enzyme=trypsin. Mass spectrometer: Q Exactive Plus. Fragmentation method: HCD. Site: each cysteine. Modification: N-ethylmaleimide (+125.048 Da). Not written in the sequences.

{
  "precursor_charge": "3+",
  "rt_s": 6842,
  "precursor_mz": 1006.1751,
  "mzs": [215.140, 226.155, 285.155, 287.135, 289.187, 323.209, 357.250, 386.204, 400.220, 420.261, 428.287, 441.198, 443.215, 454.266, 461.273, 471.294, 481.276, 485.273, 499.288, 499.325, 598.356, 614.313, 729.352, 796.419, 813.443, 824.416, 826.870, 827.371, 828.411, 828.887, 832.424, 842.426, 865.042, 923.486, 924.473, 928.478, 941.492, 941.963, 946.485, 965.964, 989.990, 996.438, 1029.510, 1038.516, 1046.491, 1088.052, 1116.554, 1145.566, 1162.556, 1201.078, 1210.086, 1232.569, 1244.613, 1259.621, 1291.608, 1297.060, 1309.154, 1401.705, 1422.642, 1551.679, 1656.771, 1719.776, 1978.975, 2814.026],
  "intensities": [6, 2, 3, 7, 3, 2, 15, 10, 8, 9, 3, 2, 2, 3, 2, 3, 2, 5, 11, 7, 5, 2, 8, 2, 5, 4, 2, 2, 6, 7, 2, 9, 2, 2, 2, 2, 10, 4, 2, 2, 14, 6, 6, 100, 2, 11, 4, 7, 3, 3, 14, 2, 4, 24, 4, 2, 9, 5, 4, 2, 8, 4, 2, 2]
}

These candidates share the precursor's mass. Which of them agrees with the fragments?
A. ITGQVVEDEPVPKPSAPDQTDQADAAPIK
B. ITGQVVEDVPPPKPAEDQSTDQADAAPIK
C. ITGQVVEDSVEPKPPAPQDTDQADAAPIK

Which one? B, ITGQVVEDVPPPKPAEDQSTDQADAAPIK. b and y ions matched in the spectrum: 17 for A, 23 for B and 17 for C.

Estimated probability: 0.99
Fragment matches:
  215.140 b2
  226.155 internal PK
  285.155 internal GQV
  287.135 internal TGQ
  323.209 internal PPK
  357.250 y3
  386.204 internal TGQV
  400.220 b4
  420.261 internal PPPK
  428.287 y4
  441.198 internal EDVP
  443.215 internal VVED
  471.294 a5
  481.276 b5-H2O
  499.288 b5
  499.325 y5
  598.356 b6
  796.419 y8-NH3
  813.443 y8
  824.416 b8-H2O
  828.887 y16 2+
  842.426 b8
  923.486 b9-H2O
  924.473 b9-NH3
  928.478 y9
  941.492 b9
  989.990 y19 2+
  1038.516 y20 2+
  1088.052 y21 2+
  1116.554 y11
  1145.566 y22 2+
  1201.078 y23-H2O 2+
  1210.086 y23 2+
  1244.613 y12
  1309.154 y25 2+
  1401.705 y27 2+
  1656.771 y16
  1978.975 y19